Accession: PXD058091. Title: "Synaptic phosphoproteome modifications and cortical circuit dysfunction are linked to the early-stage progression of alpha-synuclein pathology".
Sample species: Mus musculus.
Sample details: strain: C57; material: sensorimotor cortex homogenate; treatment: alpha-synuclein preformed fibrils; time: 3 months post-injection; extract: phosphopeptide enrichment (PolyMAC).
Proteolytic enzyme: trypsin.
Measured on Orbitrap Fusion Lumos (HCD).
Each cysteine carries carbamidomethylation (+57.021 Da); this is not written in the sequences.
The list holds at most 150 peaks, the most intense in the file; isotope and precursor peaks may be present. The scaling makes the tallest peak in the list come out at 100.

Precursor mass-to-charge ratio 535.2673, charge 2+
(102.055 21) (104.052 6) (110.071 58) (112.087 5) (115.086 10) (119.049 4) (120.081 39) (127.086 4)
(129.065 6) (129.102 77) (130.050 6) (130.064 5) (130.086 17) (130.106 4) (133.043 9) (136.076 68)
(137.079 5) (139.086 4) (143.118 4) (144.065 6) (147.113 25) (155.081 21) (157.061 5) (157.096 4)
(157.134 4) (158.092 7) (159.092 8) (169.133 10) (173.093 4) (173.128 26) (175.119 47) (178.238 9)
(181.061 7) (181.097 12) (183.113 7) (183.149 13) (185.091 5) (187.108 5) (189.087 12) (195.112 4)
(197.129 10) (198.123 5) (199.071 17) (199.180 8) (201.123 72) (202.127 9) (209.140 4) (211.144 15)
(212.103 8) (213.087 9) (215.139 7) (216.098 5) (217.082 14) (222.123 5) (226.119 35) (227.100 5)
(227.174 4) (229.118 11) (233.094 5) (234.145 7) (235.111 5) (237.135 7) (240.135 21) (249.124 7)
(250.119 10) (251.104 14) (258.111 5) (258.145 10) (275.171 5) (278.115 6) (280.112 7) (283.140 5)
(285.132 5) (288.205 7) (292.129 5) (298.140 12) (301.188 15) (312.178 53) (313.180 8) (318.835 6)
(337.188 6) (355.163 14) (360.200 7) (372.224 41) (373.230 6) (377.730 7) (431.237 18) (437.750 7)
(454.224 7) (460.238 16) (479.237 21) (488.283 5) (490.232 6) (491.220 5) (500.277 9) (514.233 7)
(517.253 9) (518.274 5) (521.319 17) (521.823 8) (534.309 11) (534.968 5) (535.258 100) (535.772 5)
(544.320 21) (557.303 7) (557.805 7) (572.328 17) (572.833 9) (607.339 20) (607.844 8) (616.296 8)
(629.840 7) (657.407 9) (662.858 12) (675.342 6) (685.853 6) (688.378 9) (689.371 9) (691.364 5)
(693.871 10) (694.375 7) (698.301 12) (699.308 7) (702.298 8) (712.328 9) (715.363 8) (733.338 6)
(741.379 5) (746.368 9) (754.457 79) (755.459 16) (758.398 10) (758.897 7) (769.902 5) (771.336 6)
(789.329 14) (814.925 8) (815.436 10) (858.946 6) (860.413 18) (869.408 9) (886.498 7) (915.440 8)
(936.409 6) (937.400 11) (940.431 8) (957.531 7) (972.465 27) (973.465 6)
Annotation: 102.055 imm(E), 127.086 a2, 129.102 y1-H2O, 130.086 y1-NH3, 147.113 y1, 155.081 b2, 198.123 a3, 226.119 b3, 258.145 y2-NH3, 275.171 y2, 355.163 b4, 372.224 y3, 373.230 y3 13C, 454.224 b5, 616.296 y5, 698.301 b7, 699.308 b7 13C, 715.363 y6, 915.440 y8, 972.465 y9, 973.465 y9 13C
Peptide: PGAEVEDPQK
Confidence in the match: highly likely
Next best: none close
Error: +10.5 ppm | Matched intensity: 19% | Cleavages seen: 8 of 9 | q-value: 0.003 | Protein: Ankyrin-2 (Ank2, Q8C8R3) | Species: Mus musculus | Cleavage: one end was not made by the enzyme